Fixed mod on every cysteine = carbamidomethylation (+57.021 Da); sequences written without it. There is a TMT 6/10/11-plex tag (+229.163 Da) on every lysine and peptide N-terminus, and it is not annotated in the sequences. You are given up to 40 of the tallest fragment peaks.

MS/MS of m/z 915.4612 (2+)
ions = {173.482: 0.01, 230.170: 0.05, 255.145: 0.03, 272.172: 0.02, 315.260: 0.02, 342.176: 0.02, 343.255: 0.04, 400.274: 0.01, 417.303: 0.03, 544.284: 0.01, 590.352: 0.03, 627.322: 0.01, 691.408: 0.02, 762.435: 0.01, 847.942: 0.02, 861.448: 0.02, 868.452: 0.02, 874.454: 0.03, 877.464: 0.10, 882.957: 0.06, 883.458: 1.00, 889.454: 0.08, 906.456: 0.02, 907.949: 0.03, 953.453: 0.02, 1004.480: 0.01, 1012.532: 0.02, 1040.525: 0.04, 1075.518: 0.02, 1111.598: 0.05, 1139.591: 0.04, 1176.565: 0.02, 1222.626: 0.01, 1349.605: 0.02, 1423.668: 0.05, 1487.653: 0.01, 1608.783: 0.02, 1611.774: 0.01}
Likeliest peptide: LGW(kyn)TADYVM(ox)ANSPR 90%
PTMs: oxidation to kynurenine on W3 and oxidation on M9 | Monoisotopic mass: 1828.8981 Da | Error: +5.3 ppm | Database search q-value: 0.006 | Source protein: Pherophorin domain-containing protein (CHLRE_09g396100v5, A0A2K3DD77) | Protein's organism: Chlamydomonas reinhardtii
Peak annotations: 272.172 y(2)+ | 544.284 y(5)+ | 953.453 y(8)+ | 1487.653 y(13)+ | 343.255 b(1)+ | 400.274 b(2)+ | 590.352 b(3)+ | 762.435 b(5)+ | 877.464 b(6)+ | 1040.525 b(7)+ | 1139.591 b(8)+ | 255.145 y(2)-NH3+ | 342.176 y(3)-NH3+ | 627.322 y(6)-CH4SO+ | 889.454 y(8)-CH4SO+ | 1004.480 y(9)-CH4SO+ | 1075.518 y(10)-CH4SO+ | 1176.565 y(11)-CH4SO+ | 1423.668 y(13)-CH4SO+ | 1222.626 b(9)-CH4SO+ | 315.260 a(1)+ | 1012.532 a(7)+ | 1111.598 a(8)+ | 883.458 p-CH4SO++ | 906.456 p-H2O++ | 230.170 tag ion

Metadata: Species: Chlamydomonas reinhardtii. Conditions of this sample: material: extracellular vesicles from culture medium. Digestion protease: trypsin. For these measurements the instrument was Orbitrap Fusion and fragmentation was done by HCD.